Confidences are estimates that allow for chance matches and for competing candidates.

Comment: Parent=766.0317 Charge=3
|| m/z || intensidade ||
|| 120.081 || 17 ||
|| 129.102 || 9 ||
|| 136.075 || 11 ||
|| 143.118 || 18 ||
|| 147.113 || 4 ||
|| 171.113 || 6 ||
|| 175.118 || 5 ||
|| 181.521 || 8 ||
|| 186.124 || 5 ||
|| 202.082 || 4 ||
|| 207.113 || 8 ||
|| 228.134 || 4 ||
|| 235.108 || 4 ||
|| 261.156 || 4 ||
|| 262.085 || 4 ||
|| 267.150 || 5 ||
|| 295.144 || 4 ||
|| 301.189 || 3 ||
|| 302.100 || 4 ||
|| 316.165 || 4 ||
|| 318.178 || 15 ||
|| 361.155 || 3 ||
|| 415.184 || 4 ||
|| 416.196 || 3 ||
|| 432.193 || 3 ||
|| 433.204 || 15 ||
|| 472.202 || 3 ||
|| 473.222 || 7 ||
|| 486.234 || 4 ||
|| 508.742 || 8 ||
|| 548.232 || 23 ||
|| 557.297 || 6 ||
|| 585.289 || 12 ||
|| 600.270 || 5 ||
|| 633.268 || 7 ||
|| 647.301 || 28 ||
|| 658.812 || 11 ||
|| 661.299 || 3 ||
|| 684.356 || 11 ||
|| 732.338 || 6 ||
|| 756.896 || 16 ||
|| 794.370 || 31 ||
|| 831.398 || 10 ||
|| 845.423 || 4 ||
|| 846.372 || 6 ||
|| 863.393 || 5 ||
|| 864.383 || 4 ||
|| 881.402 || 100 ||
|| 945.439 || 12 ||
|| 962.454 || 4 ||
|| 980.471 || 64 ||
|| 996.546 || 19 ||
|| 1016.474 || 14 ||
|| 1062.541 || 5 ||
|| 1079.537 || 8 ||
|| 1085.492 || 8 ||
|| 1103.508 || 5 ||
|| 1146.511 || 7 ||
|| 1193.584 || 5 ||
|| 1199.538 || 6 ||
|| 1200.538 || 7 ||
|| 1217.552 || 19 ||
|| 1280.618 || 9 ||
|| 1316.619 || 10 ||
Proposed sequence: AVGEDIVM(ox)NASNVVSFVDDGNK [very high, 99%]
PTMs: oxidation on M8
Molecular formula: C96H154N26O37S
Calculated monoisotopic mass: 2295.0689 Da
Cleavages seen: 19 of 21
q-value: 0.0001
Source protein: Zeaxanthin epoxidase, chloroplastic (KIW84_042651, A0A9D4XFT2)
Measured neutral mass: 2295.073 Da
Fragment annotation: 881.402 y8, 980.471 y9, 794.370 y7, 647.301 y6, 548.232 y5, 1217.552 b12, 143.118 a2, 120.081 imm F, 318.178 y3, 433.204 y4, 1016.474 b10, 945.439 b9, 585.289 b6, 684.356 b7, 831.398 b8, 1316.619 b13, 129.102 y1-H2O, 1280.618 y12, 207.113 int SF-CO, 1079.537 y10, 1085.492 b11-H2O, 1200.538 b12-H2O M+1, 1199.538 b12-H2O, 171.113 b2, 557.297 a6, 1103.508 b11, 863.393 y8-H2O, 1193.584 y11, 302.100 int GED, 262.085 int M(ox)N, 235.108 int SF, 864.383 y8-NH3, 261.156 y2, 147.113 y1, 202.082 int SN, 228.134 b3, 962.454 y9-H2O, 415.184 int GEDI, 472.202 b5, 432.193 int VM(ox)NA, 361.155 int VM(ox)N

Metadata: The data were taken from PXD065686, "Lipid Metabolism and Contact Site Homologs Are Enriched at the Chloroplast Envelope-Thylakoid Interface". Organism: Lathyrus oleraceus. The sample: material: chloroplast membrane fraction; extract: sucrose gradient membrane fraction, in-gel tryptic digest. Digestion enzyme: trypsin. For these measurements the instrument was Orbitrap Eclipse.